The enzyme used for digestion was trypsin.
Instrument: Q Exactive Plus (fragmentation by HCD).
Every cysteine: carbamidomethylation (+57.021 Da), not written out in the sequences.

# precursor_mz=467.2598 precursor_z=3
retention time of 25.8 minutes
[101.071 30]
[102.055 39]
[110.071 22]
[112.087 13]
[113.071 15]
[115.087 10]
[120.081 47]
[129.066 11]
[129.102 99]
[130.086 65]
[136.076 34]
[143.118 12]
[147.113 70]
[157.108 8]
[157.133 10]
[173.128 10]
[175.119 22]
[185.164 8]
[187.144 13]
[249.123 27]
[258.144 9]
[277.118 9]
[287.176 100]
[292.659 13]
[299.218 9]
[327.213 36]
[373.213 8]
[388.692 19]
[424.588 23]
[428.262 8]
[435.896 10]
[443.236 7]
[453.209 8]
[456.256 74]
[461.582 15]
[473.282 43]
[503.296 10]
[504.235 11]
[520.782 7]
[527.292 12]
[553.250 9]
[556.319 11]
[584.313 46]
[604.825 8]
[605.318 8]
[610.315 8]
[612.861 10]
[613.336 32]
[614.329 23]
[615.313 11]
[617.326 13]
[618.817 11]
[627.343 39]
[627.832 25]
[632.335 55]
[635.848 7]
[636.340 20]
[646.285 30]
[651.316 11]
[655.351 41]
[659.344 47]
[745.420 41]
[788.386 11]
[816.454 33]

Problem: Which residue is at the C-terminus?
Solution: It is lysine (K).

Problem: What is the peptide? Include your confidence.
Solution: RAVQ(+0.98)QAIQ(+0.98)RAEK
Probability correct: 0.95

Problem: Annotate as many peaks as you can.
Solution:
mz,ion
101.071,imm Q
102.055,imm E
112.087,imm R-17
129.102,y1-18
130.086,y1-17
147.113,y1
258.144,y2-18
292.659,b5^2
299.218,a3
327.213,b3
373.213,y6^2
428.262,a4
456.256,b4
461.582,precursor-17^3
503.296,y4
527.292,b9^2
556.319,a5
584.313,b5
614.329,y5-18
615.313,y5-17
618.817,b11-17^2
632.335,y5
655.351,b6
745.420,y6
816.454,y7

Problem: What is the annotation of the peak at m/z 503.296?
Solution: At m/z 503.296 the ion is y4, which denotes the last 4 residues (RAEK), charge 1+.

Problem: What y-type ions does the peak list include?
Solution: y1, y4, y5, y6 and y7.